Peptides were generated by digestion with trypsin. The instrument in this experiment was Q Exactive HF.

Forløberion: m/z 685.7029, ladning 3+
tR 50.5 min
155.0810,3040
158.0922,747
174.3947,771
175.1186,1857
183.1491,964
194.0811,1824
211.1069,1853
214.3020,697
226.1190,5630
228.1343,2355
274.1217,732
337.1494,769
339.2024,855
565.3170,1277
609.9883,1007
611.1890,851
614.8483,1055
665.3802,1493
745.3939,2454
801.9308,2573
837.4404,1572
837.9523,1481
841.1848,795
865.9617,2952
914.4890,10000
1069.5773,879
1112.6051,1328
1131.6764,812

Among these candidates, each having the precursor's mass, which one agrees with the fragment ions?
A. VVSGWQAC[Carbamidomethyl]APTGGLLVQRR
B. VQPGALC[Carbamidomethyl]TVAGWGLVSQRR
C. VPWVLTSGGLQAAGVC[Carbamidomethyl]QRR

B, VQPGALC[Carbamidomethyl]TVAGWGLVSQRR.

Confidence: 0.99
Labelled peaks:
914.4890  y17^2
226.1190  internal QP
155.0810  internal PG
865.9617  y16^2
801.9308  y14^2
745.3939  y13^2
228.1343  b2
175.1186  y1
211.1069  b2-NH3
837.4404  y15^2
665.3802  y12^2
1112.6051  y10-NH3
565.3170  y10^2
614.8483  y11^2
339.2024  internal PGAL
158.0922  y1-NH3
274.1217  internal LC[Carbamidomethyl]